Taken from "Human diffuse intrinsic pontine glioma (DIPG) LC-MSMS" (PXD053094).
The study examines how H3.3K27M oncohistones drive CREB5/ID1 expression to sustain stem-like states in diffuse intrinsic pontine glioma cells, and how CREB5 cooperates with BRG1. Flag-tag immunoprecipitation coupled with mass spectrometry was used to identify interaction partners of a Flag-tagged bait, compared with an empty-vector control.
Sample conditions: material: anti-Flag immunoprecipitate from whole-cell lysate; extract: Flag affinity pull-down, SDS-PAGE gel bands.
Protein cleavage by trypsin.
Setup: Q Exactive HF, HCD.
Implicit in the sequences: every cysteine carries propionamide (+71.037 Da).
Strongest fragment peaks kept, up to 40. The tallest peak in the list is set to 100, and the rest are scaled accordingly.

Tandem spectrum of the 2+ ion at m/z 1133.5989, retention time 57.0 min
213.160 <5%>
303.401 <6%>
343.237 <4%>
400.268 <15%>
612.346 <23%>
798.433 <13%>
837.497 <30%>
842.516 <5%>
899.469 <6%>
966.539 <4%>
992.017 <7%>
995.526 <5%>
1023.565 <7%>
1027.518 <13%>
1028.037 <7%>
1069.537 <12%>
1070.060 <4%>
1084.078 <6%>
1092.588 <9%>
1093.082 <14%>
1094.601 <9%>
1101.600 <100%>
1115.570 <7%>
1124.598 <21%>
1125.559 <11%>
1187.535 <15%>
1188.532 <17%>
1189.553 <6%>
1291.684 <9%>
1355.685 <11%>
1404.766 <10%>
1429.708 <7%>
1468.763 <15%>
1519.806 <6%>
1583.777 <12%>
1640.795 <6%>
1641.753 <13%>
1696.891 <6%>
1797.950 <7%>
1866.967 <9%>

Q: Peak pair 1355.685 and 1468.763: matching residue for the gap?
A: The peaks are 113.078 apart, matching leucine or isoleucine (L/I) with residue mass 113.084.

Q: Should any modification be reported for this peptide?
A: Yes, specifically oxidation on M11.

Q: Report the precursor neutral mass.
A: Using (m/z − 1.00728) × 2, the mass is 2265.183 Da.

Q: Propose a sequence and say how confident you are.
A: VLAGQTLDINM(+15.99)AGEPKPDRPK, 99%

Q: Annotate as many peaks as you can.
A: 213.16: b2, 400.27: y3, 612.35: y5, 798.43: b8, 837.50: y7, 899.47: y16^2+, 966.54: y8, 992.02: y18^2+, 995.53: y19-64^2+, 1023.57: y9, 1027.52: y19^2+, 1084.08: y20^2+, 1094.60: y10, 1101.60: p-64^2+, 1124.60: p-18^2+, 1291.68: y12-64, 1355.69: y12, 1404.77: y13-64, 1429.71: b14, 1468.76: y13, 1583.78: y14, 1696.89: y15, 1797.95: y16

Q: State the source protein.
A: RNA-binding protein Raly (RALY, Q9UKM9), residues 79 to 99.

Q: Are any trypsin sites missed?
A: No missed cleavages.

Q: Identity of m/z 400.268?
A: m/z 400.268 = y3; the last 3 residues (RPK), charge 1+.

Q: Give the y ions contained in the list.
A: y3, y5, y7, y8, y9, y10, y12, y13, y14, y15, y16, y18, y19 and y20.